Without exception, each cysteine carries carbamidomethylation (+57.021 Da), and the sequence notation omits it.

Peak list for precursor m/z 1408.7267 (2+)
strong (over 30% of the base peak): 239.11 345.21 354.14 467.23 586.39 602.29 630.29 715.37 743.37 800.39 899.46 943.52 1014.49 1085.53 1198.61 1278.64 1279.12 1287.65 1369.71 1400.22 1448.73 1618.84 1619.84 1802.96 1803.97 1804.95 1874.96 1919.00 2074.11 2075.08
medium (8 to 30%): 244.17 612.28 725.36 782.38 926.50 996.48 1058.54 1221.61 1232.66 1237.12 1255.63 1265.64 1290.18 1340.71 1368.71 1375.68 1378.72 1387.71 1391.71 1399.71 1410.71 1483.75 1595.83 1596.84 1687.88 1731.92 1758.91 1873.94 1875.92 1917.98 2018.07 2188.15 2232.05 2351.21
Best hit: HTDLYLGVDALGLNIYDQNDKLTPK [secure, 99%]
Mods: none | Molecular formula: C126H198N32O41 | Precursor error: -0.1 ppm | Intensity explained: 72% | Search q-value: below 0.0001 | From protein: FERM domain-containing protein (NEMVEDRAFT_v1g247943, A7SXF9) | Measured neutral mass: 2815.439 Da | Residues the ladder does not order: H1-T2, N14-I15, Q18-D20, K21-L22, P24-K25
What each peak is:
* 239.11 = b2
* 244.17 = y2
* 345.21 = y3
* 354.14 = b3
* 467.23 = b4
* 586.39 = y5
* 602.29 = a5
* 612.28 = b5-H2O
* 630.29 = b5
* 715.37 = a6
* 725.36 = b6-H2O
* 743.37 = b6
* 782.38 = b7-H2O
* 800.39 = b7
* 899.46 = b8
* 926.50 = y8-NH3
* 943.52 = y8
* 996.48 = b9-H2O
* 1014.49 = b9
* 1058.54 = y9
* 1085.53 = b10
* 1198.61 = b11
* 1221.61 = y10
* 1255.63 = b12
* 1278.64 = b23-NH3++
* 1368.71 = b13
* 1369.71 = b13 isotope
* 1399.71 = p-H2O++
* 1400.22 = p-NH3++
* 1448.73 = y12
* 1595.83 = b15
* 1596.84 = b15 isotope
* 1618.84 = y14
* 1619.84 = y14 isotope
* 1731.92 = y15
* 1758.91 = b16
* 1802.96 = y16
* 1803.97 = y16 isotope
* 1873.94 = b17
* 1917.98 = y17

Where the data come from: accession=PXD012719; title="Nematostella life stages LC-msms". The sample derives from Nematostella vectensis. Protease: trypsin. The instrument was Q Exactive, and the fragmentation method was HCD.